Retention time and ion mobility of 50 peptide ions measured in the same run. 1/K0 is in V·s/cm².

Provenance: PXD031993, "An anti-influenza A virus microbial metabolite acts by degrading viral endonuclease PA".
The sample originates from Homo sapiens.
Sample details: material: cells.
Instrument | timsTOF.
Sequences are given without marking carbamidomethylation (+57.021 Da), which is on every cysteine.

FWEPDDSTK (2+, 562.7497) RT 30.5 min; 1/K0 = 0.889
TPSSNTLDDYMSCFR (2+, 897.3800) RT 57.4 min; 1/K0 = 1.120
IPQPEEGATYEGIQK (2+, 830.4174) RT 30.1 min; 1/K0 = 1.062
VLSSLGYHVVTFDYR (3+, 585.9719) RT 55.9 min; 1/K0 = 0.886
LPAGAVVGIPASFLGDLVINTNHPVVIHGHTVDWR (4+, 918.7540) RT 83.4 min; 1/K0 = 1.032
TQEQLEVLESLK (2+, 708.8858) RT 55.8 min; 1/K0 = 1.021
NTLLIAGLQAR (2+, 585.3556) RT 52.3 min; 1/K0 = 0.966
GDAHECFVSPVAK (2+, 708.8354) RT 21.9 min; 1/K0 = 0.989
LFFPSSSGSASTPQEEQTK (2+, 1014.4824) RT 41.7 min; 1/K0 = 1.174
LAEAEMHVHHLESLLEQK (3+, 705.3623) RT 42.7 min; 1/K0 = 0.943
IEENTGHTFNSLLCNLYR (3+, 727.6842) RT 61.8 min; 1/K0 = 0.913
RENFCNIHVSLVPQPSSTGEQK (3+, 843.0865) RT 40.1 min; 1/K0 = 0.965
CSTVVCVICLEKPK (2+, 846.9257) RT 42.7 min; 1/K0 = 1.148
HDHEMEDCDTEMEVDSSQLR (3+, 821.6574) RT 26.7 min; 1/K0 = 0.949
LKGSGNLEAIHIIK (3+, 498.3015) RT 32.4 min; 1/K0 = 0.859
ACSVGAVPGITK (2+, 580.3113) RT 28.8 min; 1/K0 = 0.897
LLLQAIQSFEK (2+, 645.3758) RT 67.9 min; 1/K0 = 0.963
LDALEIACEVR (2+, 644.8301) RT 57.2 min; 1/K0 = 0.920
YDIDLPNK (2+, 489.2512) RT 33.4 min; 1/K0 = 0.832
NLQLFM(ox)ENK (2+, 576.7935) RT 39.0 min; 1/K0 = 0.903
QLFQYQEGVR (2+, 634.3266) RT 36.0 min; 1/K0 = 0.925
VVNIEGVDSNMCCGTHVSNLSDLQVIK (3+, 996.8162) RT 60.1 min; 1/K0 = 1.082
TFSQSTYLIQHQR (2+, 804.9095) RT 27.8 min; 1/K0 = 1.088
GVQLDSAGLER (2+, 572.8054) RT 29.1 min; 1/K0 = 0.891
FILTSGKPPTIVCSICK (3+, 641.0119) RT 53.9 min; 1/K0 = 0.847
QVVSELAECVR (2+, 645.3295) RT 36.1 min; 1/K0 = 0.951
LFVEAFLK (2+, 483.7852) RT 69.0 min; 1/K0 = 0.830
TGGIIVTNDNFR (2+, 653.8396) RT 37.6 min; 1/K0 = 0.973
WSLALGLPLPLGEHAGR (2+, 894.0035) RT 81.0 min; 1/K0 = 1.132
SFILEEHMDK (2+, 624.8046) RT 34.0 min; 1/K0 = 0.965
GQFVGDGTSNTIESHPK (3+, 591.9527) RT 18.4 min; 1/K0 = 0.867
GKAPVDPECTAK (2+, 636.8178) RT 8.1 min; 1/K0 = 0.967
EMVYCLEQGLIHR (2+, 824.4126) RT 52.7 min; 1/K0 = 1.111
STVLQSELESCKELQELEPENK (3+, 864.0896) RT 58.1 min; 1/K0 = 0.980
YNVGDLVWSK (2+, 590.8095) RT 54.3 min; 1/K0 = 0.910
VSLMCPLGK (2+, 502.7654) RT 45.4 min; 1/K0 = 0.845
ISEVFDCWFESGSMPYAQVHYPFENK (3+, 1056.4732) RT 80.9 min; 1/K0 = 1.038
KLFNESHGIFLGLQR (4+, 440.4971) RT 48.1 min; 1/K0 = 0.792
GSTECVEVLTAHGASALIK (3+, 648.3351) RT 49.6 min; 1/K0 = 0.930
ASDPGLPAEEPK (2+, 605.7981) RT 19.7 min; 1/K0 = 0.920
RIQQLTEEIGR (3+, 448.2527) RT 25.2 min; 1/K0 = 0.760
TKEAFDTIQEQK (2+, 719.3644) RT 16.3 min; 1/K0 = 0.997
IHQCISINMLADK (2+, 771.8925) RT 42.1 min; 1/K0 = 1.042
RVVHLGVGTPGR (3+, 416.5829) RT 13.2 min; 1/K0 = 0.782
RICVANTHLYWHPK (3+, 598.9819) RT 27.3 min; 1/K0 = 0.919
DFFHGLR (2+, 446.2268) RT 39.6 min; 1/K0 = 0.811
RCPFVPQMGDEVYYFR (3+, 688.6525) RT 60.3 min; 1/K0 = 0.890
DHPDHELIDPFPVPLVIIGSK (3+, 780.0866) RT 82.8 min; 1/K0 = 0.930
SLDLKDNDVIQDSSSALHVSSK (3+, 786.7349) RT 45.1 min; 1/K0 = 0.996
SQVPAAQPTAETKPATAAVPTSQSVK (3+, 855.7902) RT 25.6 min; 1/K0 = 0.982